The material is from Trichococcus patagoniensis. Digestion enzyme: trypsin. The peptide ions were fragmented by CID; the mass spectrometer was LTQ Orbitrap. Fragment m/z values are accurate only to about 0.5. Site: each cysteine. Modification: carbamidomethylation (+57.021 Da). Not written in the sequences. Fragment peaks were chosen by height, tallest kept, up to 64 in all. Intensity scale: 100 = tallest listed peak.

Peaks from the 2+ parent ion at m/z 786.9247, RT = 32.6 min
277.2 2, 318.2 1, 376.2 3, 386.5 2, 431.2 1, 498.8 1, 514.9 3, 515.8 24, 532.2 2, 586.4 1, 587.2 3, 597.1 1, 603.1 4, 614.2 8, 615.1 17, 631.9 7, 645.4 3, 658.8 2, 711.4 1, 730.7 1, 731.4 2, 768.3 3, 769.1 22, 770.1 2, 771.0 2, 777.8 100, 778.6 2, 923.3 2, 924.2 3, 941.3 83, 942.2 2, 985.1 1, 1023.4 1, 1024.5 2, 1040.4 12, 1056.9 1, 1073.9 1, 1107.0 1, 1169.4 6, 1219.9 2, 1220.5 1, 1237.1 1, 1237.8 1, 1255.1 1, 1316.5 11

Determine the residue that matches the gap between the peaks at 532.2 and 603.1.
Spacing 70.9 -> alanine (A), residue mass 71.0.

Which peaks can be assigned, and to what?
532.2 [y(5)], 603.1 [y(6) +A], 941.3 [y(9) +PIQ], 1040.4 [y(10) +V], 1169.4 [y(11) +E], 1316.5 [y(12) +F], 631.9 [b(5)], 923.3 [y(9)-H2O], 924.2 [y(9)-NH3], 515.8 [b(4)-NH3], 614.2 [b(5)-H2O], 615.1 [b(5)-NH3], 1024.5 [b(9)-NH3], 376.2 [a(3)], 777.8 [parent-H2O^2+], 942.2 [y(9) iso1]

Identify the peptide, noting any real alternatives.
QQFEVPIQATIGNK
ID confidence: 0.99

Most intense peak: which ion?
m/z 777.8 is labelled parent-H2O^2+, which refers to the whole peptide after loss of water.

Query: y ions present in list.
y5, y6, y9, y10, y11 and y12.